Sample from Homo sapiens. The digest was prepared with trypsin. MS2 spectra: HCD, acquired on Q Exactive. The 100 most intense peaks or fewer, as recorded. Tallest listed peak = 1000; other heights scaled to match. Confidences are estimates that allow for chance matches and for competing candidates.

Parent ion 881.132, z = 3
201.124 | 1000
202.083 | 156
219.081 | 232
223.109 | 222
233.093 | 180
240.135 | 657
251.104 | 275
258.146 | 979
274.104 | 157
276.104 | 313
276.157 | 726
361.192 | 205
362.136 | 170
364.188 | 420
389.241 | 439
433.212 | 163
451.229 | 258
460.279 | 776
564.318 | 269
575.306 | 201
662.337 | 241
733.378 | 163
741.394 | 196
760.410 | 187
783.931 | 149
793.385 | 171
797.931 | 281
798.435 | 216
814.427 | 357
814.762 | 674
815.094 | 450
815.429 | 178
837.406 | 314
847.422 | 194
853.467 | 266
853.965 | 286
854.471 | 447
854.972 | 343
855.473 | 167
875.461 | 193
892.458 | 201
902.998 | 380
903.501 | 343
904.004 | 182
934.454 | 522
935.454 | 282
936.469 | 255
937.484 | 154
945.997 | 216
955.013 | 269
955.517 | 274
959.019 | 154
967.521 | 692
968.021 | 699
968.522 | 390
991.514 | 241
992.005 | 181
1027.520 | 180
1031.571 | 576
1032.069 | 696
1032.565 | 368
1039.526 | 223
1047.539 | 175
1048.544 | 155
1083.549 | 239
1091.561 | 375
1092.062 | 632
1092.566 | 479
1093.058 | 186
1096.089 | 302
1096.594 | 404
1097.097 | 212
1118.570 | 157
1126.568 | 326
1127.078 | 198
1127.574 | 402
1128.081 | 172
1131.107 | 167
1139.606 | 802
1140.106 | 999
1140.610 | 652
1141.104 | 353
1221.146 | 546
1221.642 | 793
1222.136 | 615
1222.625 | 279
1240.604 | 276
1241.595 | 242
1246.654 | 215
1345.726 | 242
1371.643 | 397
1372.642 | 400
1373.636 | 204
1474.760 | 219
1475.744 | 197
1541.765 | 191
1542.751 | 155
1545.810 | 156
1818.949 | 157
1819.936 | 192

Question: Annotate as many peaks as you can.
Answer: 201.12 -> b2+, 202.08 -> internal SN, 223.11 -> internal YS-CO, 233.09 -> internal YS-H2O, 251.10 -> internal YS, 258.15 -> y2-H2O+, 274.10 -> internal ASD, 276.16 -> y2+, 364.19 -> b3+, 389.24 -> y3+, 433.21 -> b4-H2O+, 460.28 -> y4+, 575.31 -> y5+, 662.34 -> y6+, 733.38 -> y7+, 741.39 -> b12++, 797.93 -> b13++, 798.44 -> b13++ isotope, 814.43 -> y21+++, 814.76 -> y21+++ isotope, 815.09 -> y21+++ 2nd isotope, 815.43 -> y21+++ 3rd isotope, 837.41 -> b7+, 847.42 -> y8+, 853.47 -> y15++, 853.97 -> y15++ isotope, 854.47 -> b14++, 854.97 -> b14++ isotope, 855.47 -> b14++ 2nd isotope, 875.46 -> p-NH3+++, 903.00 -> y16++, 903.50 -> y16++ isotope, 904.00 -> y16++ 2nd isotope, 934.45 -> y9+, 935.45 -> y9+ isotope, 936.47 -> b8+, 946.00 -> b16-H2O++, 955.01 -> b16++, 955.52 -> b16++ isotope, 959.02 -> y17-NH3++, 967.52 -> y17++, 968.02 -> y17++ isotope, 968.52 -> y17++ 2nd isotope, 1031.57 -> y18++, 1032.07 -> y18++ isotope, 1032.57 -> y18++ 2nd isotope, 1047.54 -> y10+, 1048.54 -> y10+ isotope, 1083.55 -> b9+, 1091.56 -> b19++, 1092.06 -> b19++ isotope, 1092.57 -> b19++ 2nd isotope, 1093.06 -> b19++ 3rd isotope, 1096.09 -> y19++, 1096.59 -> y19++ isotope, 1097.10 -> y19++ 2nd isotope, 1118.57 -> b20-NH3++, 1139.61 -> y20++, 1140.11 -> y20++ isotope, 1140.61 -> y20++ 2nd isotope, 1141.10 -> y20++ 3rd isotope, 1221.15 -> y21++, 1221.64 -> y21++ isotope, 1222.14 -> y21++ 2nd isotope

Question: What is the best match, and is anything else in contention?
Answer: SLYSEKEVFIRELISNASDALEK [almost certain]